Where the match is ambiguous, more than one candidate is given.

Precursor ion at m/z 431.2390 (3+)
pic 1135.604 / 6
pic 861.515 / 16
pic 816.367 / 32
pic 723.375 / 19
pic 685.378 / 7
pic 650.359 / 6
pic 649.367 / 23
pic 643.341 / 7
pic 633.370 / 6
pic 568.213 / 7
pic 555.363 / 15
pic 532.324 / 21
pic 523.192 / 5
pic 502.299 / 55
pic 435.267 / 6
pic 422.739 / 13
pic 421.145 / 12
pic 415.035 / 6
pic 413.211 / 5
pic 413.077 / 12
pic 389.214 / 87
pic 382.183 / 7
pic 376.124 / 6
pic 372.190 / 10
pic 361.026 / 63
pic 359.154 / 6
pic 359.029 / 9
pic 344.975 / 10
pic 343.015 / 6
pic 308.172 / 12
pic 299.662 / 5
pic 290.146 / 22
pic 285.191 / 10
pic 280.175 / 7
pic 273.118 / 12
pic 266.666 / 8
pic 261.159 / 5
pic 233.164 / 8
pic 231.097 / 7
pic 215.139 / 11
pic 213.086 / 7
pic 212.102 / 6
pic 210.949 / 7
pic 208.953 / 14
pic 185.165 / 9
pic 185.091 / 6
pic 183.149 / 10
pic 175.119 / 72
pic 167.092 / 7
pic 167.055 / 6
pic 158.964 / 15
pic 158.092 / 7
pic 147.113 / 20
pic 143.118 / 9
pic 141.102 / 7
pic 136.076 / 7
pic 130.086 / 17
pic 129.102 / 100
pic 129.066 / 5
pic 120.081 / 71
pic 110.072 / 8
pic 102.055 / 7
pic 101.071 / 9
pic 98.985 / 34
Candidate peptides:
1. [Carbamidomethyl]-VKTEQFLVDR [moderate]
2. VK[Carbamidomethyl]TEQFLVDR [very weak]
Protein match: Catalase-peroxidase (katG, A0A2J8CR15)
Residues: 614-623
Taxon: Verticillium dahliae
Fragment assignments, taking the likeliest candidate:
pic 1135.604 / 6 y9
pic 861.515 / 16 unknown
pic 816.367 / 32 unknown
pic 723.375 / 19 unknown
pic 685.378 / 7 unknown
pic 650.359 / 6 unknown
pic 649.367 / 23 y5
pic 643.341 / 7 b5
pic 633.370 / 6 unknown
pic 568.213 / 7 unknown
pic 555.363 / 15 unknown
pic 532.324 / 21 unknown
pic 523.192 / 5 unknown
pic 502.299 / 55 y4
pic 435.267 / 6 unknown
pic 422.739 / 13 unknown
pic 421.145 / 12 unknown
pic 415.035 / 6 unknown
pic 413.211 / 5 unknown
pic 413.077 / 12 unknown
pic 389.214 / 87 y3
pic 382.183 / 7 unknown
pic 376.124 / 6 unknown
pic 372.190 / 10 y3-NH3
pic 361.026 / 63 unknown
pic 359.154 / 6 TEQ internal
pic 359.029 / 9 unknown
pic 344.975 / 10 unknown
pic 343.015 / 6 unknown
pic 308.172 / 12 unknown
pic 299.662 / 5 unknown
pic 290.146 / 22 y2
pic 285.191 / 10 b2
pic 280.175 / 7 unknown
pic 273.118 / 12 y2-NH3
pic 266.666 / 8 unknown
pic 261.159 / 5 FL internal
pic 233.164 / 8 FL-CO internal
pic 231.097 / 7 TE internal
pic 215.139 / 11 unknown
pic 213.086 / 7 TE-H2O internal
pic 212.102 / 6 unknown
pic 210.949 / 7 unknown
pic 208.953 / 14 unknown
pic 185.165 / 9 unknown
pic 185.091 / 6 unknown
pic 183.149 / 10 unknown
pic 175.119 / 72 y1
pic 167.092 / 7 unknown
pic 167.055 / 6 unknown
pic 158.964 / 15 unknown
pic 158.092 / 7 y1-NH3
pic 147.113 / 20 unknown
pic 143.118 / 9 unknown
pic 141.102 / 7 unknown
pic 136.076 / 7 unknown
pic 130.086 / 17 unknown
pic 129.102 / 100 a1
pic 129.066 / 5 unknown
pic 120.081 / 71 F immonium
pic 110.072 / 8 unknown
pic 102.055 / 7 E immonium
pic 101.071 / 9 Q immonium
pic 98.985 / 34 unknown

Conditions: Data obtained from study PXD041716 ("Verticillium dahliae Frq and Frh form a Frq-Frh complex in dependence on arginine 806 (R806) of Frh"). The sample was taken from Verticillium dahliae JR2. Sample details: strain: JR2; material: mycelium; medium: simulated xylem medium; time: 2 days; extract: GFP pull-down eluate. The protein sample was treated with trypsin for digestion. The data come from Q Exactive HF. Fragments with a clear isotope pattern were recalculated as singly charged ions.